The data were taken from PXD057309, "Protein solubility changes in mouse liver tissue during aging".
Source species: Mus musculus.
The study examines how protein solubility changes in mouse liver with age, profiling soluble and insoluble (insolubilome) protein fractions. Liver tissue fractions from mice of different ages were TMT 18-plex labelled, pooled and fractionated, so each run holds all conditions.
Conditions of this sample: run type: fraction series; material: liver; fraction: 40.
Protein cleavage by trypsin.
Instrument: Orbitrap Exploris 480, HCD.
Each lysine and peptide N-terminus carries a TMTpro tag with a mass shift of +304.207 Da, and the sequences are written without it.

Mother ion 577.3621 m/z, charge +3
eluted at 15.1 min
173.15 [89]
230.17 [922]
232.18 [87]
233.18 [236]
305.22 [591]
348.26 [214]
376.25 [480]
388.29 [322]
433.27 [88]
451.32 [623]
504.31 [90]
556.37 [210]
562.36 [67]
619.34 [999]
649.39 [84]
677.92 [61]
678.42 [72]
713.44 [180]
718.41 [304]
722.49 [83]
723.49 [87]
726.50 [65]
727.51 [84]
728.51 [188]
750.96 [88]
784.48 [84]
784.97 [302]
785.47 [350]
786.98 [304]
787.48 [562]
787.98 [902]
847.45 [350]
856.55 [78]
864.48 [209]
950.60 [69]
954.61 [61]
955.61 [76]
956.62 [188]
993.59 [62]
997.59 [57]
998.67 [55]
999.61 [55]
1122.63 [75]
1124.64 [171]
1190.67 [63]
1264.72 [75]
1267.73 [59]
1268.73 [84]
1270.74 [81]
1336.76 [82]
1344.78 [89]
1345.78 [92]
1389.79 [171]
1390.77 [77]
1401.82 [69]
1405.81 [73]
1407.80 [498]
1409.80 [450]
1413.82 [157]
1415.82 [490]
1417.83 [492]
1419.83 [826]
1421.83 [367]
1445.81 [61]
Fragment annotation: 451.32: y1 +K | 556.37: y4++ +VEK | 677.92: y7++ +GAD | 376.25: b1 +A | 433.27: b2 +G | 504.31: b3 +A | 619.34: b4 +D | 718.41: b5 +V | 847.45: b6 +E | 348.26: a1 | 305.22: intact tag | 678.42: y7++ 13C
What it could be:
1. AGADVEKK | near certain
Elemental formula: C58[13C]21H135N13[15N]6O22 | Calculated monoisotopic mass: 1729.0556 Da | Mass error: +5.1 ppm | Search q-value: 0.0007 | Protein match: Urocanate hydratase (Uroc1, Q8VC12) | Precursor neutral mass: 1729.064 Da | Residues the ladder does not order: none